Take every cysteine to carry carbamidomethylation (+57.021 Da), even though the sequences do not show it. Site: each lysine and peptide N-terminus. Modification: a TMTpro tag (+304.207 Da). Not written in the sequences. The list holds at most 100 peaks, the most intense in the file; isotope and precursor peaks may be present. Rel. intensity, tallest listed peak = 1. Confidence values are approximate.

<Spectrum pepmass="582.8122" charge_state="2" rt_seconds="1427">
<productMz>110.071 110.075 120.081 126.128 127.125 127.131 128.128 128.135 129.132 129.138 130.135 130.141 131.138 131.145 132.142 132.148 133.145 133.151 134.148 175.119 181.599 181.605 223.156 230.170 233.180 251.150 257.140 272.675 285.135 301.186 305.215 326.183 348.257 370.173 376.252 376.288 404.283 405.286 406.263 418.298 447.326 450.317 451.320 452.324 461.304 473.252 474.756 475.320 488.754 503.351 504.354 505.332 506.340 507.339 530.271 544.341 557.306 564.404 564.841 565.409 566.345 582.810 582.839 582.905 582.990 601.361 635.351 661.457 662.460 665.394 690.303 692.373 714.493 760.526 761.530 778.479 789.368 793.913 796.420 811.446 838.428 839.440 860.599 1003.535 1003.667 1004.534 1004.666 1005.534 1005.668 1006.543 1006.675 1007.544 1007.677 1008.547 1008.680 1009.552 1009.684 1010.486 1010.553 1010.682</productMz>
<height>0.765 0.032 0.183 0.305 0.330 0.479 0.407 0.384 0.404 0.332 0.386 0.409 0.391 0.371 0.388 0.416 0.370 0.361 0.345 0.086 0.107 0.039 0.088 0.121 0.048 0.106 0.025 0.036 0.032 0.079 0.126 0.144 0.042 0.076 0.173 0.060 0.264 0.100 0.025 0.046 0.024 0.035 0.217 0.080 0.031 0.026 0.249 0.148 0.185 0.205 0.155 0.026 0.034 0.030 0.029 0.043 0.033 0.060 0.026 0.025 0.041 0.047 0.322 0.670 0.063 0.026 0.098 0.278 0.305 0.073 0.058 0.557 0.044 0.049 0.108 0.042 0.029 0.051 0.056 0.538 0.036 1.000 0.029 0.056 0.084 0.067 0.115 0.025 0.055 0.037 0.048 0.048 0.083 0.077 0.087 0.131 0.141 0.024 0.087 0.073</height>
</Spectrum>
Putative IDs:
1. AVCGFHLG (prob. 0.98)
Mods: only the fixed ones
Formula: C46[13C]7H82N12[15N]2O13S
Precursor error: +1.4 ppm
Matched intensity: 63%
From protein: Synaptic vesicle membrane protein VAT-1 homolog (Vat1, Q62465)
Observed mass: 1163.610 Da
Order taken from the database: L7-G8
Matched peaks:
* 110.071 = Imm-H
* 120.081 = Imm-F
* 126.128 = reporter ion
* 127.125 = reporter ion
* 127.131 = reporter ion
* 128.128 = reporter ion
* 128.135 = reporter ion
* 129.132 = reporter ion
* 129.138 = reporter ion
* 130.135 = reporter ion
* 130.141 = reporter ion
* 131.138 = reporter ion
* 131.145 = reporter ion
* 132.142 = reporter ion
* 132.148 = reporter ion
* 133.145 = reporter ion
* 133.151 = reporter ion
* 134.148 = reporter ion
* 305.215 = tag ion
* 326.183 = y3
* 348.257 = a1
* 376.252 = b1
* 447.326 = a2
* 473.252 = y4
* 475.320 = b2
* 488.754 = b6++
* 530.271 = y5
* 582.810 = parent++
* 635.351 = b3
* 690.303 = y6
* 692.373 = b4
* 789.368 = y7
* 811.446 = a5
* 839.440 = b5

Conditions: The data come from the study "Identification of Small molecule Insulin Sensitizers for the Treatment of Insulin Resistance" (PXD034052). Sampled organism(s): Mus musculus. Experimental condition: multiplex: pooled TMTpro-16plex channels of mixed experimental conditions. enzyme=trypsin. Note that the data were acquired on Orbitrap Eclipse with HCD fragmentation.